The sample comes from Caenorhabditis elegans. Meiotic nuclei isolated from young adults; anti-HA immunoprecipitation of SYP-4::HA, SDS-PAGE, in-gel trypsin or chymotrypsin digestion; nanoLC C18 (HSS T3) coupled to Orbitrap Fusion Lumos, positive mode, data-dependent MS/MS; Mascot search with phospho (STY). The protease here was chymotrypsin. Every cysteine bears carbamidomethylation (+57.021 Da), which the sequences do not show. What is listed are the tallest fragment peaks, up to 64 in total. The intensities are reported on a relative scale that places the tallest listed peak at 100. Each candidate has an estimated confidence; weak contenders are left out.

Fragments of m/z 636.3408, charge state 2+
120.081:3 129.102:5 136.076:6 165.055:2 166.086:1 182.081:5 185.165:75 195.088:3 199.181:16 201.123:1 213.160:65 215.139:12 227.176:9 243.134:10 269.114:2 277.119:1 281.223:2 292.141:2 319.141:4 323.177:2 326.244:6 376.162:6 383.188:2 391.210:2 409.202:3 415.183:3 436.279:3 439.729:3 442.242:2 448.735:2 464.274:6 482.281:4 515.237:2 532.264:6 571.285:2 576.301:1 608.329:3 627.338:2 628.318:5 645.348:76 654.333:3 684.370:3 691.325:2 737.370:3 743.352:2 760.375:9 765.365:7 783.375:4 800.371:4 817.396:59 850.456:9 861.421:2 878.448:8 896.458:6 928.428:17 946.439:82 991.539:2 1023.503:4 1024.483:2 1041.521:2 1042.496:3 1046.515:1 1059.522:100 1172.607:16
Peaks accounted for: 182.081 -> y1 +Y, 319.141 -> y2 +H, 376.162 -> y3 +G, 532.264 -> y4 +R, 645.348 -> y5 +I, 323.177 -> y5++, 760.375 -> y6 +D, 817.396 -> y7 +G, 409.202 -> y7++, 946.439 -> y8 +E, 1059.522 -> y9 +L, 1172.607 -> y10 +L, 213.160 -> b2 +VL, 326.244 -> b3 +L, 627.338 -> b6 +EGD, 515.237 -> y4-NH3, 628.318 -> y5-NH3, 743.352 -> y6-NH3, 800.371 -> y7-NH3, 928.428 -> y8-H2O, 1041.521 -> y9-H2O, 1042.496 -> y9-NH3, 185.165 -> a2, 195.088 -> GH internal, 199.181 -> LL-CO internal, 215.139 -> LE-CO internal, 227.176 -> LL internal, 243.134 -> LE internal, 415.183 -> LEGD internal, 442.242 -> GDIR internal, 464.274 -> IRGH internal, 136.076 -> immonium Y
Possible sequences: {"VLLEGDIRGHY": "high, 99%"}
Modifications: none
Elemental formula: C57H90N16O17
Theoretical neutral mass: 1270.6670 Da
Error: +0.0 ppm
Share of listed intensity explained: 86%
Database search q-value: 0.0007
Organism: Caenorhabditis elegans
Residues the ladder does not order: none